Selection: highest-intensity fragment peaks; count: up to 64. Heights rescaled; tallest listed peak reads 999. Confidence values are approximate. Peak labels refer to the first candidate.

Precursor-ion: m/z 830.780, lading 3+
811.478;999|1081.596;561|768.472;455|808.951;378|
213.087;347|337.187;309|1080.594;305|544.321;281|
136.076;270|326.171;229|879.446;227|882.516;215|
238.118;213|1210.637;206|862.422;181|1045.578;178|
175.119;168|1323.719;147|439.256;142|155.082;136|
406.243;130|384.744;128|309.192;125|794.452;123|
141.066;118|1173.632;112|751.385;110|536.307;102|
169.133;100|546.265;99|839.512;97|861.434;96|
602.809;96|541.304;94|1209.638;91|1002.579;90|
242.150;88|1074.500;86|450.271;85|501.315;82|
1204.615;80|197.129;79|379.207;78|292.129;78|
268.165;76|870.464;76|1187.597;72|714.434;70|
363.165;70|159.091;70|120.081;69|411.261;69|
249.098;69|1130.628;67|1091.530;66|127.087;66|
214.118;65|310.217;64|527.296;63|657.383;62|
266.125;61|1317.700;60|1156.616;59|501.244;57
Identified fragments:
ion	m/z
imm F	120.08
internal GP-CO	127.09
imm Y	136.08
internal GP	155.08
y1	175.12
internal PD	213.09
internal IQ	242.15
b2-NH3	249.10
b2	266.13
internal IGP	268.17
internal QY	292.13
internal PDL	326.17
internal QYA	363.17
b3	379.21
y7++	406.24
internal PDLI	439.26
y4-NH3	527.30
y4	544.32
b10++	546.27
b11++	602.81
y6	714.43
b7	751.39
y7-NH3	794.45
y7	811.48
b8-H2O	861.43
b8-NH3	862.42
y15++	870.46
b8	879.45
y8	882.52
y9	1045.58
b10-NH3	1074.50
b10	1091.53
y10-NH3	1156.62
y10	1173.63
b11-NH3	1187.60
b11	1204.62
b12	1317.70
Plausible peptides:
1. QHIGPFAQPDLIQYAPGLPK[+43.0058]TR (prob. 0.90)
Modifications: carbamylation on K20 | Elemental formula: C114H176N32O31 | Backbone bonds with an ion: 13 of 21 | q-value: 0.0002 | Measured neutral mass: 2489.318 Da | Stretches of unproven order: Q1-H2, G4-A7, P9-D10, G17-L18, P19-T21

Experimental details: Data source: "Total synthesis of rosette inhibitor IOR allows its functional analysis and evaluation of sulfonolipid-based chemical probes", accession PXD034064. Protease used: trypsin.